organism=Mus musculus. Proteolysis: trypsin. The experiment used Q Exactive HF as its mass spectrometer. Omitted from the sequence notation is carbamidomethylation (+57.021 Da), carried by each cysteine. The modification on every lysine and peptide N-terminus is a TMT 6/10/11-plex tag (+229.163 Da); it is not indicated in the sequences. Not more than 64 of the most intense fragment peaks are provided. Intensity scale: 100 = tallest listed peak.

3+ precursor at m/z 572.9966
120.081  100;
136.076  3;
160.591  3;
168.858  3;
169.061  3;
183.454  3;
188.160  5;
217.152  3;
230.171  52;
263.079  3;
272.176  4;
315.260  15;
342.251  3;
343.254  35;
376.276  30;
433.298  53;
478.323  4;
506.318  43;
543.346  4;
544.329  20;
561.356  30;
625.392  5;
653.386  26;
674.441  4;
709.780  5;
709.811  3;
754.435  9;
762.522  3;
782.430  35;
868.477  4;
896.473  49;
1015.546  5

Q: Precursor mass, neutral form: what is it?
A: Mass (neutral) 1715.968 Da, computed as (m/z − 1.00728) × 3.

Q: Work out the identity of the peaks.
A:
immonium F: 120.081
immonium Y: 136.076
y2++: 217.152
tag ion: 230.171
a1+: 315.260
b1+: 343.254
y1+: 376.276
y2+: 433.298
a2+: 478.323
b2+: 506.318
y3-H2O+: 543.346
y3-NH3+: 544.329
y3+: 561.356
a3+: 625.392
b3+: 653.386
y4+: 674.441
a4+: 754.435
b4+: 782.430
a5+: 868.477
b5+: 896.473

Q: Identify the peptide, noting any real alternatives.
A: IYFENFLQGK
How sure: confident
Also possible: nothing close